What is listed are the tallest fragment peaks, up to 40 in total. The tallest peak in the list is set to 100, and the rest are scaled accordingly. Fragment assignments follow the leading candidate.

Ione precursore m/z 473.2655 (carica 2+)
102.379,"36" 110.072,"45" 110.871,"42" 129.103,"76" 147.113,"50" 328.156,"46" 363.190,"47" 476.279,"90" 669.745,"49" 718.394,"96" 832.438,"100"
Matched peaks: {"147.113": "y1 +K", "363.190": "y3 +SE", "476.279": "y4 +L", "718.394": "y6 +EI", "832.438": "y7 +N", "129.103": "y1-H2O"}
Peptide call: LNEILSEK
Probability: 99%
Theoretical neutral mass: 944.5179 Da | Share of listed intensity explained: 68% | Protein match: ATP-dependent Clp protease proteolytic subunit (clpP, A0A4P9CDD2) | Protein positions: 150-157 | Protein's organism: Eubacterium maltosivorans | Residues the ladder does not order: E3-I4, S6-E7

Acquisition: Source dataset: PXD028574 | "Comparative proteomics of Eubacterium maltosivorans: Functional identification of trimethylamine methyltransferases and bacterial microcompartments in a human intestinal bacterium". The sample was obtained from Eubacterium maltosivorans. Cleavage enzyme: trypsin. Instrument: Orbitrap Exploris 480 (fragmentation by HCD).